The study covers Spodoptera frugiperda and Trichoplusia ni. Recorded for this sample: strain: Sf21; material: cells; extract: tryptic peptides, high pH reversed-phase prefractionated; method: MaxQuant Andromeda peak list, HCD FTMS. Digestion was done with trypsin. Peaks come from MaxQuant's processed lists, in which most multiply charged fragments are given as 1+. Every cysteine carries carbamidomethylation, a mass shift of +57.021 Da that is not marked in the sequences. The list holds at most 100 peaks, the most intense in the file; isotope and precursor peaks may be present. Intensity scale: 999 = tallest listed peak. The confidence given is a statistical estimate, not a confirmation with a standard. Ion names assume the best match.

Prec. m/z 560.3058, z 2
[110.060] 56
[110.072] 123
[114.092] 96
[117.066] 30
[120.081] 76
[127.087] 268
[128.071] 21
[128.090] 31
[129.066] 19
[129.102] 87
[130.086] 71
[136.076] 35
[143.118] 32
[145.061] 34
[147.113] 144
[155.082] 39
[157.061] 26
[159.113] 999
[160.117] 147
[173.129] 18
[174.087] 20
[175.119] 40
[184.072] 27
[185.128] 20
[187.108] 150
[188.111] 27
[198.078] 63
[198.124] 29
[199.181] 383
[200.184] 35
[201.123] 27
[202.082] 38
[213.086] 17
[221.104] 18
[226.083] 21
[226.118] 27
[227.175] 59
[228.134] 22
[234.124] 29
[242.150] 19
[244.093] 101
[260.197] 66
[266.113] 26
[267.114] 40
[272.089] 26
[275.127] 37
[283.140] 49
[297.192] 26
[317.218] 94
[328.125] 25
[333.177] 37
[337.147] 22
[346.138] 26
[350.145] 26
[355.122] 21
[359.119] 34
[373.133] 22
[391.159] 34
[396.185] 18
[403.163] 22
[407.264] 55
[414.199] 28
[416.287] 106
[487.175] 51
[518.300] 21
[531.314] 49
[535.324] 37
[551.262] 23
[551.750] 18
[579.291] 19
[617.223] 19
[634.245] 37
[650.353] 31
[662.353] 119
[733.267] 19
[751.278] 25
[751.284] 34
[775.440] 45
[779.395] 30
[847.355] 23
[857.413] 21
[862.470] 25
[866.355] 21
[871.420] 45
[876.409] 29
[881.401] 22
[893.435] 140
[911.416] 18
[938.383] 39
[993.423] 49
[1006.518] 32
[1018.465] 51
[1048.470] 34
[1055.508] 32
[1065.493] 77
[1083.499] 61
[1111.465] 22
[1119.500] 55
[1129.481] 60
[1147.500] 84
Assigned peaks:
147.113,y1 +K
260.197,y2 +L
407.264,y3 +F
535.324,y4 +Q
650.353,y5 +D
779.395,y6 +E
893.435,y7 +N
1006.518,y8 +I
227.175,b2 +II
129.102,y1-H2O
130.086,y1-NH3
518.300,y4-NH3
876.409,y7-NH3
199.181,a2
355.122,internal-EDQ-H2O
359.119,internal-NED
373.133,internal-EDQ
391.159,internal-DQF
487.175,internal-NEDQ
120.081,immonium F
200.184,a2 M+1
Call: IINEDQFLK - near certain
PTMs: none | Elemental formula: C51H82N12O16 | Precursor mass error: -0.1 ppm | Intensity explained: 25% | Bond coverage: 8 of 8 | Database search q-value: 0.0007 | Order not shown by the fragments: none